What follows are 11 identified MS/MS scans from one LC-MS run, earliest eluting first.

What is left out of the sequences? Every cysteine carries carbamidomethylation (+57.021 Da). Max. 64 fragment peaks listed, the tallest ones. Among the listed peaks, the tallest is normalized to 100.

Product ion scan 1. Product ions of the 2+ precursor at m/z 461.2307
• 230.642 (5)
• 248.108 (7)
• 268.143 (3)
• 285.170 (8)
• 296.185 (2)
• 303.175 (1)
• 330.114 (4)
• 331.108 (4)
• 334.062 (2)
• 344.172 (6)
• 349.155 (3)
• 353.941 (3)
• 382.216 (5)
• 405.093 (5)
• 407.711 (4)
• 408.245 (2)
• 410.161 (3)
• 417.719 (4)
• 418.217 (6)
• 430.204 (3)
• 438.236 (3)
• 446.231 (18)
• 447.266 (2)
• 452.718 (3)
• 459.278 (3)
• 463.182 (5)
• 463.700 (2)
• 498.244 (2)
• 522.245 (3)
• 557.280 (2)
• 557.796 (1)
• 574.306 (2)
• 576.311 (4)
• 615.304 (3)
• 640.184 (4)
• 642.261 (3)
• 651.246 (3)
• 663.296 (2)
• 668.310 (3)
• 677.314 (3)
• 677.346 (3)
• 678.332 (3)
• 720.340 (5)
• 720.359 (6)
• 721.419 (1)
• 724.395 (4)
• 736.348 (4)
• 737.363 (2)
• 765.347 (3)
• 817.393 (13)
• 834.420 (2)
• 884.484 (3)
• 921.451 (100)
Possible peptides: {"SPYDQRR": 0.90}
Mods: none; Monoisotopic mass: 920.4464 Da; Error: +0.5 ppm; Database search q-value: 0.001; Observed mass: 920.447 Da
Peak identities:
459.278,y3
574.306,y4
737.363,y5
834.420,y6
463.182,b4
557.280,y4-NH3
720.340,y5-NH3
817.393,y6-NH3
452.718,parent-NH3^2
921.451,parent

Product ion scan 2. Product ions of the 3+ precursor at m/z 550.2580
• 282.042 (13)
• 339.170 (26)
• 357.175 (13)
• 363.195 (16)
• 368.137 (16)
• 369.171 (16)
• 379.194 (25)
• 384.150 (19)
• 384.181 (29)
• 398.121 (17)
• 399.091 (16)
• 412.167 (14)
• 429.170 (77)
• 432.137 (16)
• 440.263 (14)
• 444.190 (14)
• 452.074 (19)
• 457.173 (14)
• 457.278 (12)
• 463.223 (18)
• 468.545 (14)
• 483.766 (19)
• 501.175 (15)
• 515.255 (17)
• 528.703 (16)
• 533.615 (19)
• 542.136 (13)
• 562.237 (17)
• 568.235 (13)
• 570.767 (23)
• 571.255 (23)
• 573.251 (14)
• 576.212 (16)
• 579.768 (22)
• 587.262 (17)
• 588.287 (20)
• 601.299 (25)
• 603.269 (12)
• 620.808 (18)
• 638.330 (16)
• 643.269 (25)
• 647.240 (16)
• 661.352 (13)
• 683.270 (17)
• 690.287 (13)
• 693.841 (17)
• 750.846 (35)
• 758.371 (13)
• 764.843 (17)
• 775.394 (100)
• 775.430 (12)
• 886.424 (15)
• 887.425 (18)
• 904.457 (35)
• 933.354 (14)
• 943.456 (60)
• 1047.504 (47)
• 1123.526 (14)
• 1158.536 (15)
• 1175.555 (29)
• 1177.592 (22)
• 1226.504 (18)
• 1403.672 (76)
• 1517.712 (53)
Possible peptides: {"MNEVQSGQNGEEAKK": 0.90}
Mods: none; Monoisotopic mass: 1647.7522 Da; Error: -0.0 ppm; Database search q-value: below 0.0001; Observed mass: 1647.752 Da
Peak identities:
661.352,y6
775.394,y7
1047.504,y10
1175.555,y11
588.287,y11^2
1403.672,y13
1517.712,y14
457.278,y4-H2O
758.371,y7-NH3
379.194,y7-H2O^2
886.424,y8-NH3
943.456,y9-NH3
515.255,y10-H2O^2
1158.536,y11-NH3
579.768,y11-NH3^2
750.846,y14-NH3^2
457.173,b4-NH3
357.175,int. EVQ
429.170,int. QNGE

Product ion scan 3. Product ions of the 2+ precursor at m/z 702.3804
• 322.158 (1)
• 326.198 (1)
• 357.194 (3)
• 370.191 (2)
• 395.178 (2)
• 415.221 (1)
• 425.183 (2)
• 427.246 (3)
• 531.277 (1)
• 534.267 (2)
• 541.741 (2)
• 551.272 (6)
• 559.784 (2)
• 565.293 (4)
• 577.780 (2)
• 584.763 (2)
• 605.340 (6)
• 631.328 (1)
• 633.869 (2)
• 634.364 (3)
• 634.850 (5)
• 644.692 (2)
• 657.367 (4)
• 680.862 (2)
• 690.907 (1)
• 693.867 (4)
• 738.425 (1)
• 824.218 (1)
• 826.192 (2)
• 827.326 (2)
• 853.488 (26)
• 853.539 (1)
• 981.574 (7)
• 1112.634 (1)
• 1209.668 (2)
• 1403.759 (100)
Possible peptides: {"HGPMKPVGLTNPR": 0.90}
Mods: none; Monoisotopic mass: 1402.7503 Da; Error: -2.9 ppm; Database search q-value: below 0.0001; Observed mass: 1402.746 Da
Peak identities:
657.367,y6
853.488,y8
427.246,y8^2
981.574,y9
1112.634,y10
1209.668,y11
605.340,y11^2
551.272,b5
738.425,y7-H2O
693.867,parent-NH3^2
1403.759,parent
357.194,int. PMK

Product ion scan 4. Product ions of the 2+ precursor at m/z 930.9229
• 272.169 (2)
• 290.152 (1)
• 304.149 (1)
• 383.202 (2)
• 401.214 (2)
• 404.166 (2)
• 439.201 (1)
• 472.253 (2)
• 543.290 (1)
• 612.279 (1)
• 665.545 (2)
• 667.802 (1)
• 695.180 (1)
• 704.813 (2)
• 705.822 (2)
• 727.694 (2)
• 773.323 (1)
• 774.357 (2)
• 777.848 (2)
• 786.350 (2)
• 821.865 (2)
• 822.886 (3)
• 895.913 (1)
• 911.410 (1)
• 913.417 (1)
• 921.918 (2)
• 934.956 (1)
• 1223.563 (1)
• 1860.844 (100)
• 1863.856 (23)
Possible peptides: {"AFAYGQGPSAHCAAAEPR": 0.99}
Mods: only the fixed ones; Monoisotopic mass: 1859.8373 Da; Error: -3.3 ppm; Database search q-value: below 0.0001; Observed mass: 1859.831 Da
Peak identities:
272.169,y2
401.214,y3
472.253,y4
543.290,y5
774.357,y7
911.410,y8
1223.563,y12
612.279,y12^2
704.813,y14^2
786.350,y15^2
821.865,y16^2
290.152,b3
383.202,y3-H2O
667.802,y13-NH3^2
777.848,y15-NH3^2
921.918,parent-H2O^2
1860.844,parent

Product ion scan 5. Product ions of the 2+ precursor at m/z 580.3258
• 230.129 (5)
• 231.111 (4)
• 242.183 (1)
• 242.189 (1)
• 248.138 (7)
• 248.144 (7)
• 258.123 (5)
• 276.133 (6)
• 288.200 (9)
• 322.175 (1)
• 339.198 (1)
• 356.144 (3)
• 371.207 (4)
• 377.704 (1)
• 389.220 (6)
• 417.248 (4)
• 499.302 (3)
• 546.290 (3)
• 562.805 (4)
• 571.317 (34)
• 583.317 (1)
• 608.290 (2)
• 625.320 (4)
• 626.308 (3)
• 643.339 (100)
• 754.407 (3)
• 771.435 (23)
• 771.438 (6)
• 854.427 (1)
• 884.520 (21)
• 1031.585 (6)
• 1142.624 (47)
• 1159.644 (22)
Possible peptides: {"QFLKPEELR": 0.99}
Mods: none; Monoisotopic mass: 1158.6397 Da; Error: -2.3 ppm; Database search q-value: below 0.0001; Observed mass: 1158.637 Da
Peak identities:
288.200,y2
417.248,y3
546.290,y4
643.339,y5
322.175,y5^2
771.435,y6
884.520,y7
1031.585,y8
276.133,b2
389.220,b3
625.320,y5-H2O
626.308,y5-NH3
754.407,y6-NH3
377.704,y6-NH3^2
258.123,b2-H2O
371.207,b3-H2O
499.302,b4-H2O
854.427,b7-H2O
248.138,a2
571.317,parent-H2O^2
1159.644,parent
356.144,int. PEE

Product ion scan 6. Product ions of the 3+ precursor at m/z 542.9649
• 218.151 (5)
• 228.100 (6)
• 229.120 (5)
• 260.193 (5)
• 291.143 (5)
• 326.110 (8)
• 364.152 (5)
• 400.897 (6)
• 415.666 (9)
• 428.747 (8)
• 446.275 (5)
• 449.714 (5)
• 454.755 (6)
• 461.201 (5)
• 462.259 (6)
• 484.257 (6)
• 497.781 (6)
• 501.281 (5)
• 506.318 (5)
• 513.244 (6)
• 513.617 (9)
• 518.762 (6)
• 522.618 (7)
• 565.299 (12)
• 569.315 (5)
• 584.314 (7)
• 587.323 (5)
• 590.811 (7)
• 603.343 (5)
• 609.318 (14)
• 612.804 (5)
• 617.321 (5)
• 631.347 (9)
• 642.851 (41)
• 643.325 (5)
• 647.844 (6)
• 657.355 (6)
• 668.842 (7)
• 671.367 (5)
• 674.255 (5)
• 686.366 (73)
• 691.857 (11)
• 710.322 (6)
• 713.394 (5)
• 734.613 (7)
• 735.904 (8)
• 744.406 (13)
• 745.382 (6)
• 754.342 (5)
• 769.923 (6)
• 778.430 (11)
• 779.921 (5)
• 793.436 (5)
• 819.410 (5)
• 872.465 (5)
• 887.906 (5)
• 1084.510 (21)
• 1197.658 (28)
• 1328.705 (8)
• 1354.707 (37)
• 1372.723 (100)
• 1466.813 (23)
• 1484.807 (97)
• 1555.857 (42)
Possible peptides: {"AAISSWAALRGDRPR": 0.90}
Mods: none; Monoisotopic mass: 1625.8750 Da; Error: -1.3 ppm; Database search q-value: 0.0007; Observed mass: 1625.873 Da
Peak identities:
1197.658,y10
642.851,y11^2
686.366,y12^2
1484.807,y13
1555.857,y14
778.430,y14^2
462.259,y8-NH3^2
497.781,y9-NH3^2
1354.707,y12-NH3
1466.813,y13-H2O
769.923,y14-NH3^2

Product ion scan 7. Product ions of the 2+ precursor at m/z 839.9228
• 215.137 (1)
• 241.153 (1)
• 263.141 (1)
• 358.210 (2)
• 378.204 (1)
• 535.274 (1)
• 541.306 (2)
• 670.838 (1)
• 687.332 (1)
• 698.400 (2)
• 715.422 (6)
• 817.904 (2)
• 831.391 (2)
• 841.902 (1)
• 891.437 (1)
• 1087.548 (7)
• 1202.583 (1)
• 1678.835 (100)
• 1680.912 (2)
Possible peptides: {"TLYVDAGEDGVRLDR": 0.90}
Mods: none; Monoisotopic mass: 1677.8322 Da; Error: -0.7 ppm; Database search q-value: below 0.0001; Observed mass: 1677.831 Da
Peak identities:
715.422,y6
1087.548,y10
1202.583,y11
215.137,b2
378.204,b3
698.400,y6-NH3
535.274,y10-H2O^2
831.391,b8-H2O
1678.835,parent

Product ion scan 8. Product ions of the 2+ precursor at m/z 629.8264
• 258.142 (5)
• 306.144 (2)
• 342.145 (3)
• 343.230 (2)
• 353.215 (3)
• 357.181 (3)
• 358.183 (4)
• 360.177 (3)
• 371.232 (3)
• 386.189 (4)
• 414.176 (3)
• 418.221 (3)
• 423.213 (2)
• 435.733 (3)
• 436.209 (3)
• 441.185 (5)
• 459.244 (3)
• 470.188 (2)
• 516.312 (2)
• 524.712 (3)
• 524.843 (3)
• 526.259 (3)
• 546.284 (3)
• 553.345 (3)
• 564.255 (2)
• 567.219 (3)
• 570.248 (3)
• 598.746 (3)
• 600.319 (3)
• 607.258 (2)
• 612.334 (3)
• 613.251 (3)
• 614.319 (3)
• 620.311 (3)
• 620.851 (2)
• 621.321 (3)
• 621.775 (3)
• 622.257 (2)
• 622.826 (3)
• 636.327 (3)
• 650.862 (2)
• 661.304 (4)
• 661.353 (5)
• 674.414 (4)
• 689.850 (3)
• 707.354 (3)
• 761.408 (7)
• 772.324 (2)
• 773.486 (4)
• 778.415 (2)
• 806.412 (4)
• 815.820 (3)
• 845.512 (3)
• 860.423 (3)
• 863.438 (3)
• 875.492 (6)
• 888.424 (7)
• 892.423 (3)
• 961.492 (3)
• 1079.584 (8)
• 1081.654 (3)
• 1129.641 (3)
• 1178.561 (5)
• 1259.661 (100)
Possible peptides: {"TVGLVQDGAGWR": 0.90}
Mods: none; Monoisotopic mass: 1257.6466 Da; Error: -6.6 ppm; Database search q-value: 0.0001; Observed mass: 1257.638 Da
Peak identities:
418.221,y3
546.284,y5
661.304,y6
888.424,y8
258.142,b3
371.232,b4
772.324,y7-NH3
436.209,y8-NH3^2
353.215,b4-H2O
621.321,parent-NH3^2

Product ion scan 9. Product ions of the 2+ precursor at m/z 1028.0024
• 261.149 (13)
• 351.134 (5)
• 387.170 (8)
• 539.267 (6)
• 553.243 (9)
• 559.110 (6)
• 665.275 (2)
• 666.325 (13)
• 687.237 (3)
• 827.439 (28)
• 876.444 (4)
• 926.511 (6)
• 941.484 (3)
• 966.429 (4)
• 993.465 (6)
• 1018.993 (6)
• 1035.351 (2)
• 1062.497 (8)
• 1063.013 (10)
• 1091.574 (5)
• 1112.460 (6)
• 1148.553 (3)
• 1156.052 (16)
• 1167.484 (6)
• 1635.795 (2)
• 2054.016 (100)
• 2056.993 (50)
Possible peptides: {"AAYNFVDNAYVPGPDTGKR": 0.90}
Mods: none; Monoisotopic mass: 2053.9858 Da; Error: +2.2 ppm; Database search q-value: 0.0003; Observed mass: 2053.990 Da
Peak identities:
827.439,y8
926.511,y9
1635.795,y15
666.325,b6
966.429,b9
1112.460,b10-NH3
1018.993,parent-H2O^2

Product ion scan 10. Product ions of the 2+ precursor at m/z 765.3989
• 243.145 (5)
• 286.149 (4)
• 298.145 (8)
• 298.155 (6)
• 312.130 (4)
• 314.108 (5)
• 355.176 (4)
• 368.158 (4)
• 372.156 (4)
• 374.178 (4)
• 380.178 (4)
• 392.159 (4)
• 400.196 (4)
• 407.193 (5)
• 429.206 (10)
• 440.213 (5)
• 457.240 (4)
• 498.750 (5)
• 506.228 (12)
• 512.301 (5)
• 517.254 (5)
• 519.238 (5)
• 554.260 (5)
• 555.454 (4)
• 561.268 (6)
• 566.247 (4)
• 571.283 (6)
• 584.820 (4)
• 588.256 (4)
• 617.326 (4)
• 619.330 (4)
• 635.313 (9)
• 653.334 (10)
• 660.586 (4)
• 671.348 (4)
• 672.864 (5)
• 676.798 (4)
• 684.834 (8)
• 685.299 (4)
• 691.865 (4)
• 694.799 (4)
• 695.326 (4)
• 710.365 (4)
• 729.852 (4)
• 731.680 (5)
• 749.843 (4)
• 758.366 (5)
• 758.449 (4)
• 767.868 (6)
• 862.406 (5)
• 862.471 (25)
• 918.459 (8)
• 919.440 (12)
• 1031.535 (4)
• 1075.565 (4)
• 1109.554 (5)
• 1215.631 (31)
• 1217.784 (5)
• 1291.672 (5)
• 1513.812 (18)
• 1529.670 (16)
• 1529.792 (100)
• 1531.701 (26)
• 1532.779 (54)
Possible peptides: {"WKPSLAVIEDESR": 0.90}
Mods: none; Monoisotopic mass: 1528.7886 Da; Error: -3.5 ppm; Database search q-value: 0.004; Observed mass: 1528.783 Da
Peak identities:
506.228,y4
918.459,y8
1031.535,y9
1215.631,y11
298.155,b2-NH3
1529.792,parent

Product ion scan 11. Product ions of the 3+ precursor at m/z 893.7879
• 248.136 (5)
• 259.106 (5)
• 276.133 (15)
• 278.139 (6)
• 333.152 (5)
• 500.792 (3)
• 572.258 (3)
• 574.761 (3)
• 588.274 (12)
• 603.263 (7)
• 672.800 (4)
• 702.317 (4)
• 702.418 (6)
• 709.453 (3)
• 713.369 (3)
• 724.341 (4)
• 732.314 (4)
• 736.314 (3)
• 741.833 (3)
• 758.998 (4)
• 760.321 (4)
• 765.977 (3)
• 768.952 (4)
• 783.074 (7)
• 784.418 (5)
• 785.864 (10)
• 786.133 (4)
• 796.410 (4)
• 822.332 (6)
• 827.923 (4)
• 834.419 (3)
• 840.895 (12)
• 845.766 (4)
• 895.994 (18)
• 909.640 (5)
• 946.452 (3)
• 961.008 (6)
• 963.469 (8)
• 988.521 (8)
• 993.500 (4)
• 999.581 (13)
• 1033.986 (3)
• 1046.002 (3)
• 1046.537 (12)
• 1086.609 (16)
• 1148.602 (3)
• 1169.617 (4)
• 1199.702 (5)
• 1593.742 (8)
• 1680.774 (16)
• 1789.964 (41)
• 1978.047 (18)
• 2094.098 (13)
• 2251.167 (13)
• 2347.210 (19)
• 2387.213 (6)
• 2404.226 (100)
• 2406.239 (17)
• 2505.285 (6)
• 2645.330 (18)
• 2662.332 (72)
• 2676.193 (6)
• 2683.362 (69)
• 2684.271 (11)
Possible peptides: {"FQGPSANGMPELHNLSPSISVLLDR": 0.90}
Mods: none; Monoisotopic mass: 2678.3486 Da; Error: -2.5 ppm; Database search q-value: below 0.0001; Observed mass: 2678.342 Da
Peak identities:
702.418,y6
999.581,y9
1086.609,y10
1199.702,y11
1789.964,y16
961.008,y17^2
1978.047,y18
1046.537,y19^2
2347.210,y22
783.074,y22^3
2404.226,y23
276.133,b2
333.152,b3
588.274,b6
702.317,b7
1593.742,b15
1680.774,b16
840.895,b16^2
2505.285,b24
2387.213,y23-NH3
259.106,b2-NH3
732.314,b14-NH3^2
248.136,a2

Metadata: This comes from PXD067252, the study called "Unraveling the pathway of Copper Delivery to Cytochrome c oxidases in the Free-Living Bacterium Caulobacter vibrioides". Origin (species): Caulobacter vibrioides NA1000. The sample: strain: NA1000; material: whole cells. Protein digestion was performed with trypsin. Instrument = timsTOF Pro.